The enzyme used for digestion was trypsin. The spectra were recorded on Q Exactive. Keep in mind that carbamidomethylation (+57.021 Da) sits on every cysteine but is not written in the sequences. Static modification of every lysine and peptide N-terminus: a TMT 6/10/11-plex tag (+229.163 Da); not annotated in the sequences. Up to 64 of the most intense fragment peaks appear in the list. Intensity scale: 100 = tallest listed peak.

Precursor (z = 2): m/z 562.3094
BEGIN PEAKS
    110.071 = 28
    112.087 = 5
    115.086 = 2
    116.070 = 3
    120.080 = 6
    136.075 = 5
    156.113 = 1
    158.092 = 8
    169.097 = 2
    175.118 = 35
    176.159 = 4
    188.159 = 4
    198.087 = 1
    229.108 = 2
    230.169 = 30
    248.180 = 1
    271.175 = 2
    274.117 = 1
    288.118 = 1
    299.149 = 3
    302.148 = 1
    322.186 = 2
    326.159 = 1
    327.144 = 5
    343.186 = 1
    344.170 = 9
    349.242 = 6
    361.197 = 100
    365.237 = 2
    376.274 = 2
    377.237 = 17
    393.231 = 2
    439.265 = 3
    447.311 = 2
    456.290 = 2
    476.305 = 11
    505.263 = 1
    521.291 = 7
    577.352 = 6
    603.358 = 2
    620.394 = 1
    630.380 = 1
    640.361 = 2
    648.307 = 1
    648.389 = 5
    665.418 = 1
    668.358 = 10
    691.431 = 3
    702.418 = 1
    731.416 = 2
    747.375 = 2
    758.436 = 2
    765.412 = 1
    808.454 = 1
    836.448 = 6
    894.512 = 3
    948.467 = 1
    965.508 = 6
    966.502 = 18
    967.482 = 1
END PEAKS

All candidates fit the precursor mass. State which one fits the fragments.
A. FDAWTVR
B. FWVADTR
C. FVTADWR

C fits best.

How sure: 99%
Identified fragments: 112.087 (Imm-R-NH3); 120.080 (Imm-F); 158.092 (y(1)-NH3); 175.118 (y(1)); 230.169 (tag ion); 288.118 (int TAD); 343.186 (y(2)-H2O); 344.170 (y(2)-NH3); 349.242 (a(1)); 361.197 (y(2)); 377.237 (b(1)); 476.305 (b(2)); 577.352 (b(3)); 620.394 (a(4)); 630.380 (b(4)-H2O); 648.307 (y(5)); 648.389 (b(4)); 747.375 (y(6))